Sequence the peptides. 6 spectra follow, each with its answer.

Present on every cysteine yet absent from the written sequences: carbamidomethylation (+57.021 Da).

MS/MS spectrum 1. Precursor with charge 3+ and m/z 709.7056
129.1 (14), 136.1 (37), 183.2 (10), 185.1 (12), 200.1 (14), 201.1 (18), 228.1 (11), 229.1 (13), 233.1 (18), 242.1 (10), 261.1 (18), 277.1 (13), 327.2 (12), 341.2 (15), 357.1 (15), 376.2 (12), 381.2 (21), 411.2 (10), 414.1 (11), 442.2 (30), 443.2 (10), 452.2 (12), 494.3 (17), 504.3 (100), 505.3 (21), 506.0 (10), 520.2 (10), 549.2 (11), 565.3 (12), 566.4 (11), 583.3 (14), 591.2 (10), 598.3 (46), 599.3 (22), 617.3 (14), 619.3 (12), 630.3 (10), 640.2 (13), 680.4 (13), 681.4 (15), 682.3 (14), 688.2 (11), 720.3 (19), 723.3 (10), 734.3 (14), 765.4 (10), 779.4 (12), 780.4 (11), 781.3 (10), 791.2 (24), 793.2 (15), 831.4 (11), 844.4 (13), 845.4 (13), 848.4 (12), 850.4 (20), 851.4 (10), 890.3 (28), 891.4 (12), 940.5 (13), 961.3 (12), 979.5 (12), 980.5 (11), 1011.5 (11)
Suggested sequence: LYINLVEVTAYQTDPPYK, 90%
Fragment annotation: 129.1: y1-H2O, 136.1: imm. Y, 277.1: b2, 504.3: y4 or b4, 617.3: b5, 619.3: y5, 720.3: y6, 831.4: y7-NH3, 845.4: b7, 848.4: y7, 1011.5: y8

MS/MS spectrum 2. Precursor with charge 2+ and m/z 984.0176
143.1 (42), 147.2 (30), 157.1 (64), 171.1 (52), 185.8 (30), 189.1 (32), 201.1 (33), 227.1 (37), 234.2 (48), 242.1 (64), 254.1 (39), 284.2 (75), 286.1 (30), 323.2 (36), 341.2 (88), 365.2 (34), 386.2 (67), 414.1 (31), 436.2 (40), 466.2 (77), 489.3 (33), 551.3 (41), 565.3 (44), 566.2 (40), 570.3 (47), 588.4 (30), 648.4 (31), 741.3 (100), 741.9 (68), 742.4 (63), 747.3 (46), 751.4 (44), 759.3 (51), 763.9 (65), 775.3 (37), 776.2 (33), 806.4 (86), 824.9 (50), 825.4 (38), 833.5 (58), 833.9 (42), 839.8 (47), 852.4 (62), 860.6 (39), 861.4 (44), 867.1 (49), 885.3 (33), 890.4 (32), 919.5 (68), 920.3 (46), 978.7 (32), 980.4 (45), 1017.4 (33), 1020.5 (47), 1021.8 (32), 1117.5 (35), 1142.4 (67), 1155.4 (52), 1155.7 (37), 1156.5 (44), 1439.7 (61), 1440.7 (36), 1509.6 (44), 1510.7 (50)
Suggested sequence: STLPSPNDHVILQVTMSK, 99%
Fragment annotation: 147.2: y1, 171.1: b2-H2O, 189.1: b2, 234.2: y2, 284.2: b3-H2O, 365.2: y3, 466.2: y4, 565.3: y5, 741.3: y13²⁺, 806.4: y7, 833.5: y15²⁺, 919.5: y8, 920.3: y8 iso1, 1155.7: y10

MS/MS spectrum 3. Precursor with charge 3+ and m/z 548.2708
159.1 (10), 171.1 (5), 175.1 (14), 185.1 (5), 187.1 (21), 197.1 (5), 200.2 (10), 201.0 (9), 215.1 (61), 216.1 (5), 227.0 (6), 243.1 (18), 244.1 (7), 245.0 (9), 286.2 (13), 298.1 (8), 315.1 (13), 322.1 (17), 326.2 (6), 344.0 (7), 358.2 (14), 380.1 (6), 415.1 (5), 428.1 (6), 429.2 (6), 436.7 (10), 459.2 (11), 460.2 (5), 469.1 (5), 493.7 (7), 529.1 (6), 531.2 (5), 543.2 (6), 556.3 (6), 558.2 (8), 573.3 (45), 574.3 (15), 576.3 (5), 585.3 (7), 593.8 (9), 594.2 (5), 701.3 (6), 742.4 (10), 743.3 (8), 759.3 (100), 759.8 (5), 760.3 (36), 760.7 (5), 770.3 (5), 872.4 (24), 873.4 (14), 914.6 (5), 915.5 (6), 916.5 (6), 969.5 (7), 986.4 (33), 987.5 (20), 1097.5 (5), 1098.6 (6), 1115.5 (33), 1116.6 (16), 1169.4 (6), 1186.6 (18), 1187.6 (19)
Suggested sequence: LEDVAENIWNHFR, 99%
Fragment annotation: 159.1: imm. W, 175.1: y1, 215.1: a2, 243.1: b2, 322.1: y2, 358.2: b3, 436.7: y6²⁺, 459.2: y3, 493.7: y7²⁺, 556.3: y4-NH3, 558.2: y8²⁺, 573.3: y4, 574.3: y4 iso1, 593.8: y9²⁺, 742.4: y5-NH3, 759.3: y5, 872.4: y6, 873.4: y6 iso1, 969.5: y7-NH3, 986.4: y7, 987.5: y7 iso1, 1097.5: y8-H2O, 1115.5: y8, 1116.6: y8 iso1, 1186.6: y9

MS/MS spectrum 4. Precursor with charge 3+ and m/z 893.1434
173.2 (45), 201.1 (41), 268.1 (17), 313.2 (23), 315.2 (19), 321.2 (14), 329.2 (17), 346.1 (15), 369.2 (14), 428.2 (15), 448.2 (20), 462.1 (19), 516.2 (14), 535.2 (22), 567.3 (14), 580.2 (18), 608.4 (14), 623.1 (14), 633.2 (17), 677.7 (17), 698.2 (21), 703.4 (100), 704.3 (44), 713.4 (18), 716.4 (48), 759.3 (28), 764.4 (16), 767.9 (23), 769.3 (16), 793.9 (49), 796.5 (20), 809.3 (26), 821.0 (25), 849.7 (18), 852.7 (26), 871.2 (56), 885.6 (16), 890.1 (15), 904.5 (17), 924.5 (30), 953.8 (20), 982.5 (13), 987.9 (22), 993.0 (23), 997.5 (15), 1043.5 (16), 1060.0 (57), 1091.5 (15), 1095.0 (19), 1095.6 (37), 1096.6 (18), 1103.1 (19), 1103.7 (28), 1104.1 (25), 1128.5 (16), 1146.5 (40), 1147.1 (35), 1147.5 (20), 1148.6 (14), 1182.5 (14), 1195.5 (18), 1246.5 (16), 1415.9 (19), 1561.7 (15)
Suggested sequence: TVNASSGSSVVRPQLYQTVPASTISK, 90%
Fragment annotation: 173.2: a2, 201.1: b2, 268.1: y5²⁺, 315.2: b3, 329.2: y3-H2O, 369.2: b4-NH3, 448.2: y4, 516.2: y10²⁺, 535.2: y5, 703.4: y7, 885.6: y9-H2O or y16-H2O²⁺, 987.9: b19²⁺ or y18²⁺, 1060.0: y20²⁺, 1103.1: y21²⁺, 1128.5: b12-NH3, 1146.5: y22²⁺, 1182.5: y23²⁺

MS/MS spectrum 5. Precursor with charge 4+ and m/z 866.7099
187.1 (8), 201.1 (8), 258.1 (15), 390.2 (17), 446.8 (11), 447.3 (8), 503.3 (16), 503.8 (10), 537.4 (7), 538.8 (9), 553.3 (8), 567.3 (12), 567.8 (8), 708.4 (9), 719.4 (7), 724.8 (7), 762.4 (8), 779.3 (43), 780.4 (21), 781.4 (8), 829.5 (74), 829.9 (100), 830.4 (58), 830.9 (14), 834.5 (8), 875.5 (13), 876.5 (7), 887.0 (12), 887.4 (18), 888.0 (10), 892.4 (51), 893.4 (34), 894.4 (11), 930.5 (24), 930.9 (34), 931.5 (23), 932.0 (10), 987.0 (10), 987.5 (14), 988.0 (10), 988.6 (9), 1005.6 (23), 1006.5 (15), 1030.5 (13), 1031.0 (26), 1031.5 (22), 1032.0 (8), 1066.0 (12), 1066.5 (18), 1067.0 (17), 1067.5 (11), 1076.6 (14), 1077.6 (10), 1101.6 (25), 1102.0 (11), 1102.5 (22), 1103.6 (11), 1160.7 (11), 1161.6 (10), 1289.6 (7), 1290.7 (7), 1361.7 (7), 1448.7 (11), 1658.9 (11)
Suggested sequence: NLHTQNAILAGEAASLSDPLSAEGIRPSIFSGVK, 99%
Fragment annotation: 390.2: y4, 446.8: b8²⁺, 503.3: b9²⁺, 537.4: y5, 538.8: b10²⁺, 567.3: b11²⁺, 708.4: b6, 719.4: y7-H2O, 724.8: y14²⁺, 762.4: b7-NH3, 779.3: b7, 780.4: b7 iso1, 829.9: y16²⁺, 834.5: y8, 875.5: b8-NH3, 876.5: b8-NH3 iso1, 887.4: y17²⁺, 892.4: b8, 893.4: b8 iso1, 930.9: y18²⁺, 987.0: y19²⁺, 1005.6: b9, 1006.5: b9 iso1, 1031.0: y20²⁺, 1066.5: y21²⁺, 1076.6: b10, 1077.6: b10 iso1, 1101.6: y22²⁺, 1160.7: y11, 1289.6: y12, 1290.7: y12 iso1

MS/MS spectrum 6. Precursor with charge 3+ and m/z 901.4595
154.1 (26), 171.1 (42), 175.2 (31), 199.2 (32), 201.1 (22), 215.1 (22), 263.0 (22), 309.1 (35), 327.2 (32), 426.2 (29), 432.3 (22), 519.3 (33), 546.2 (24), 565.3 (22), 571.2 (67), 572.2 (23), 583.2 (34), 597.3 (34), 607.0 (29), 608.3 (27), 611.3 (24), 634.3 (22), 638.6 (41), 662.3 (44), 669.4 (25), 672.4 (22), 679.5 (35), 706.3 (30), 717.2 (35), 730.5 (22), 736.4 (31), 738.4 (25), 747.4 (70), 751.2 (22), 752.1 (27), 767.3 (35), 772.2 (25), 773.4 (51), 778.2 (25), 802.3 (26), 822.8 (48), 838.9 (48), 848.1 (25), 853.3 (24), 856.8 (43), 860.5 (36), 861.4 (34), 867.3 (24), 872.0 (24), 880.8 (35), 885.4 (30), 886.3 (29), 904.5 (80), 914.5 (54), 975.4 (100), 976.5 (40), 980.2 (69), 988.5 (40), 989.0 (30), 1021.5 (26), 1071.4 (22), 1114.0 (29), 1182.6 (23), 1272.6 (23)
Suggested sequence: VAFDPLYQHISTNQIAMTTPVEAR, 90%
Fragment annotation: 171.1: b2, 175.2: y1, 571.2: y5, 572.2: y5 iso1, 672.4: y6, 773.4: y7, 885.4: y16²⁺, 904.5: y8, 975.4: y9, 976.5: y9 iso1, 1021.5: y18-H2O²⁺, 1071.4: b9

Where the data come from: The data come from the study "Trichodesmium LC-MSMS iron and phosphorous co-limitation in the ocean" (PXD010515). Derived from Trichodesmium erythraeum IMS101. Sample conditions: strain: IMS101. Proteins were digested with trypsin. The measurements were made on Orbitrap Fusion. Fragment tolerance: 0.5 m/z.